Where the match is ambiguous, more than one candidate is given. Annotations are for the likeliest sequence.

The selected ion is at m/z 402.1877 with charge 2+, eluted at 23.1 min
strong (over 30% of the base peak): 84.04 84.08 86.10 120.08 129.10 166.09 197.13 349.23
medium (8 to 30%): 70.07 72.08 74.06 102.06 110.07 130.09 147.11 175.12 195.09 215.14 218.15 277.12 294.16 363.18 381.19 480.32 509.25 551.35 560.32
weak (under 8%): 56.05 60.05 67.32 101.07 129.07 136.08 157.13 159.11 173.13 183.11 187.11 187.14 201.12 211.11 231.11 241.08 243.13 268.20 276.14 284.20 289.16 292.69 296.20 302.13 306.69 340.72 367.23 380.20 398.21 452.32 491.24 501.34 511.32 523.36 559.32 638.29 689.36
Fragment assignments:
60.05,imm S
72.08,imm V
84.04,imm E-H2O
101.07,imm Q
102.06,imm E
110.07,imm H
120.08,imm F
166.09,y1
195.09,b2
276.14,b3-H2O
277.12,y2-H2O
294.16,b3
363.18,b4-H2O
381.19,b4
491.24,b5-H2O
509.25,b5
638.29,b6
Peptide call: HGVSQEF, high
Modifications: none
Molecular formula: C35H50N10O12
Monoisotopic mass: 802.3610 Da
Mass error: -0.1 ppm
Intensity explained: 35%
Bond coverage: 5 of 6
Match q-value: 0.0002
From protein: Histone H2A (TGGT1_261580, A0A125YFR2)
Protein positions: 129-135
Species: Toxoplasma gondii
Observed mass: 802.361 Da
Residues the ladder does not order: H1-G2

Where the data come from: Sampled organism(s): Toxoplasma gondii GT1. The protease used was trypsin. What were the spectra measured on? Q Exactive Plus.